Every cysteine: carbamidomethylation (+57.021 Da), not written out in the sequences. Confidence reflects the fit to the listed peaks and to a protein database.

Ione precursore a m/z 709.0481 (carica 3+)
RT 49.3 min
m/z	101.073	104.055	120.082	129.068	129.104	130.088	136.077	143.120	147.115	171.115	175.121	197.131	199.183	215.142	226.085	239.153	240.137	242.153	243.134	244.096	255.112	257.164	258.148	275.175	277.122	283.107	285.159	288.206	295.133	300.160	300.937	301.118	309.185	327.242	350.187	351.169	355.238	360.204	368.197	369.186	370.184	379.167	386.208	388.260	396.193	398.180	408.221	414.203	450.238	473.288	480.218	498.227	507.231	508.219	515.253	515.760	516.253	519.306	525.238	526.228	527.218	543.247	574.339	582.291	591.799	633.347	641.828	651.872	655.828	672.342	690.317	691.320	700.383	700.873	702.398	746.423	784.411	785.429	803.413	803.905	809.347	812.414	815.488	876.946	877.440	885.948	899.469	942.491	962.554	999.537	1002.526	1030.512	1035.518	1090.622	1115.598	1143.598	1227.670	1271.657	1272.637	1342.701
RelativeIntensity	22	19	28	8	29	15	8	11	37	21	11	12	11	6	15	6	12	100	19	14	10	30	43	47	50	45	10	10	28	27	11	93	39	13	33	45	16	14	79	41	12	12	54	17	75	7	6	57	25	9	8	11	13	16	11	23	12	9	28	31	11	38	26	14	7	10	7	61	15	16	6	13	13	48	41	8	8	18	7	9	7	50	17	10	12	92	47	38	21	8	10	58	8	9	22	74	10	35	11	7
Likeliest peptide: GALLFGSHDHQFIQTIANR (prob. 99%)
PTMs: none; Elemental formula: C95H145N29O27; Mass error: +16.9 ppm; Backbone bonds with an ion: 14 of 18; Taxon: Carnobacterium maltaromaticum; Precursor neutral mass: 2124.122 Da
Fragment annotation:
y(1) 175.121
y(3) 360.204
y(4) 473.288
y(5) 574.339
y(6) 702.398
y(7) 815.488
y(8) 962.554
y(9) 1090.622
y(10) 1227.670
y(11) 1342.701
y(14)++ 812.414
y(15)++ 885.948
y(16)++ 942.491
b(2) 129.068
b(3) 242.153
b(4) 355.238
b(10) 1035.518
b(11)++ 582.291
b(12)++ 655.828
y(14)-H2O++ 803.413
y(14)-NH3++ 803.905
y(15)-H2O++ 876.946
y(15)-NH3++ 877.440
a(2) 101.073
a(4) 327.242
imm F 120.082
Probably mixed in: DRETGLLNMIQK [z=2] - y(1) 147.115, y(2) 275.175, y(3) 388.260, y(4) 519.306, y(5) 633.347, b(6) 672.342, b(7) 785.429, b(8) 899.469, b(9) 1030.512, b(10) 1143.598, b(11) 1271.657

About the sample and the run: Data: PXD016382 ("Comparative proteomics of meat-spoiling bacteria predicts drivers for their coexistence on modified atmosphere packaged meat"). Experimental condition: material: bacterial cells; medium: meat simulation medium; time: exponential growth phase. Enzyme: trypsin. Fragmentation: HCD; instrument: Q Exactive HF-X.